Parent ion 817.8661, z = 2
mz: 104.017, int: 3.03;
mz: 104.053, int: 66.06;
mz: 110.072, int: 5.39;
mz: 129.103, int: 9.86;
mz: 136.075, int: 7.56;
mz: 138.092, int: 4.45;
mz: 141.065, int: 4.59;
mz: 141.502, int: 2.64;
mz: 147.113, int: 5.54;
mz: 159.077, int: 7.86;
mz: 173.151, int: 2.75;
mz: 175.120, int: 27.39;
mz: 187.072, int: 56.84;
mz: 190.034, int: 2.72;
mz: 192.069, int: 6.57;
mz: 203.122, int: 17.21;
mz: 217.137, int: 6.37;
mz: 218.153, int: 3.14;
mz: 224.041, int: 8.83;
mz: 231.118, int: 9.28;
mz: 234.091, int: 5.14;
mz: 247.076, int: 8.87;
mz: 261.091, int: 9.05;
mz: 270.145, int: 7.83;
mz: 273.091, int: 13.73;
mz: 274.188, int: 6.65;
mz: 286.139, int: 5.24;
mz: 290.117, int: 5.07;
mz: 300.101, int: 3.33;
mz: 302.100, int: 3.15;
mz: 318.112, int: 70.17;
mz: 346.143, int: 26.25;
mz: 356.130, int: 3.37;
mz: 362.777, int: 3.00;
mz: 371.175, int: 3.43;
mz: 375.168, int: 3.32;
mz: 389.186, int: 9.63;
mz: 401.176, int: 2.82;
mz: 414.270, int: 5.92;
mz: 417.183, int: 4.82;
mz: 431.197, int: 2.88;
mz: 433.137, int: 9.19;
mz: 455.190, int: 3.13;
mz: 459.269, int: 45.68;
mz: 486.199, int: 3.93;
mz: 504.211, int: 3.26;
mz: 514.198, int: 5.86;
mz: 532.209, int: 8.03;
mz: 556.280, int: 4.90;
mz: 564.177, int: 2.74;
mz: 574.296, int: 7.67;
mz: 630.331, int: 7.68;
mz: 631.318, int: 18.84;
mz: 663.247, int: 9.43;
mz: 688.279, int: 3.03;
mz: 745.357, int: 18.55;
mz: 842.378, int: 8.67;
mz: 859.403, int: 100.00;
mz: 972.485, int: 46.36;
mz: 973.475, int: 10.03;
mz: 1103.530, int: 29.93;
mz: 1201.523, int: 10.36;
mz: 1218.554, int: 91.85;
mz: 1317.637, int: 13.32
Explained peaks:
m/z 104.053: imm M
m/z 159.077: a2
m/z 175.120: y1
m/z 187.072: b2
m/z 203.122: MV-CO internal
m/z 231.118: MV internal
m/z 247.076: DM internal
m/z 261.091: EM internal
m/z 274.188: y2
m/z 286.139: GEV internal
m/z 290.117: a3
m/z 300.101: b3-H2O
m/z 318.112: b3
m/z 346.143: MVD internal
m/z 389.186: a4
m/z 417.183: b4
m/z 504.211: a5
m/z 514.198: b5-H2O
m/z 532.209: b5
m/z 556.280: y5-H2O
m/z 574.296: y5
m/z 631.318: y6
m/z 663.247: b6
m/z 745.357: y7
m/z 842.378: y8-NH3
m/z 859.403: y8
m/z 972.485: y9
m/z 1103.530: y10
m/z 1201.523: y11-NH3
m/z 1218.554: y11
m/z 1317.637: y12
Proposed peptide: GEMVDMINNGNGEVR (confidence 0.99)
PTMs: none | Formula: C64H107N21O25S2 | Theoretical neutral mass: 1633.7188 Da | Intensity explained: 77% | Backbone bonds with an ion: 11 of 14 | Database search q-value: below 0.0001 | Protein match: Translational GTPase TypA (typA, A0AC62A2S1) | Taxon: Bacillus subtilis

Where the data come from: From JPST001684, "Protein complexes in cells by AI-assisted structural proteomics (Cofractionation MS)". Taxonomy: Bacillus subtilis subsp. subtilis str. 168. Recorded for this sample: strain: 168. The proteins were cleaved with trypsin. The experiment used Q Exactive as its mass spectrometer.